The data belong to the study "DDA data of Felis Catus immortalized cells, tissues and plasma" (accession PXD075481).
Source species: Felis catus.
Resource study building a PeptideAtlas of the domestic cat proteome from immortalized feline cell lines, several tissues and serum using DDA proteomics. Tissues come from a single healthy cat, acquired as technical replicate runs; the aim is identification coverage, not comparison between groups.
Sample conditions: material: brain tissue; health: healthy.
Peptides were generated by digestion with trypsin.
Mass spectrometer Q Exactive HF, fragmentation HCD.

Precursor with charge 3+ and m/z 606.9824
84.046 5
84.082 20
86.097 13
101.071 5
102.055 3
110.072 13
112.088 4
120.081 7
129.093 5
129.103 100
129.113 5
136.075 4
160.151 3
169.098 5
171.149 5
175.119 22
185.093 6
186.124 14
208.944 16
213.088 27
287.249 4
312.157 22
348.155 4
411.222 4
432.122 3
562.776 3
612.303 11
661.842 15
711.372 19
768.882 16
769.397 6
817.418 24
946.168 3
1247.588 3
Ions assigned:
mz,ion
175.119,y1 +R
562.776,y8 2+
612.303,y9 2+ +V
661.842,y10 2+ +V
711.372,y11 2+ +V
768.882,y12 2+ +D
817.418,y13 2+ +P
186.124,b2 +GK
169.098,b2-NH3
312.157,int. PDV
411.222,int. PDVV
84.046,Imm-E-H2O
84.082,Imm-K-NH3
102.055,Imm-E
112.088,Imm-R-NH3
129.113,Imm-R
136.075,Imm-Y
Candidate peptides:
1) GKPDVVVKEDEEYRR (confidence 0.99)
Modified residues: none
Theoretical neutral mass: 1817.9272 Da
Intensity explained: 47%
Cleavages seen: 7 of 14
Source protein: Acetyl-CoA acetyltransferase, mitochondrial (ACAT1, A0ABI7XE45)
Precursor neutral mass: 1817.925 Da
Residues whose order the peaks leave open: G1-K2, K8-R14